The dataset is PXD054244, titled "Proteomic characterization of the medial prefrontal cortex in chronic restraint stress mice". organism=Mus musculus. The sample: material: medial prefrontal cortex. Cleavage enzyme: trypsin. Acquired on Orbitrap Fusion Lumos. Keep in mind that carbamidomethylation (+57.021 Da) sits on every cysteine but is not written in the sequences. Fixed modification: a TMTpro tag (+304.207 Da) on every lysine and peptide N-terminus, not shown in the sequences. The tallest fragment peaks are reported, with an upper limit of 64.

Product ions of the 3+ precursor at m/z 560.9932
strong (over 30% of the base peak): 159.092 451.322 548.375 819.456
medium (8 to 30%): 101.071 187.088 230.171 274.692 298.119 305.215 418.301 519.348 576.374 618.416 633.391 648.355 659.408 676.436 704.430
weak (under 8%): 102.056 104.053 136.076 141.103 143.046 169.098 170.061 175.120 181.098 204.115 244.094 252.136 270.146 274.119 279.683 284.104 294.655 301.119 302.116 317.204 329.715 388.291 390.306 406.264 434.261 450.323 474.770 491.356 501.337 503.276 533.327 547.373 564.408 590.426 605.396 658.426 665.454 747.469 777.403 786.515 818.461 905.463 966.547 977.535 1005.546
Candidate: GFPGADGVAGPK (90%)
Formula: C64[13C]14H123N15[15N]4O21; Bond coverage: 4 of 11; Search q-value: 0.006; Protein: Collagen alpha-1(I) chain (Col1a1, P11087); Precursor neutral mass: 1679.958 Da
Peak annotations:
- int(GAD), 244.094
- y2++, 274.692
- intact tag, 305.215
- y1+, 451.322
- y2+, 548.375
- y3+, 605.396
- y4-H2O+, 658.426
- y4-NH3+, 659.408
- y4+, 676.436
- b8+, 1005.546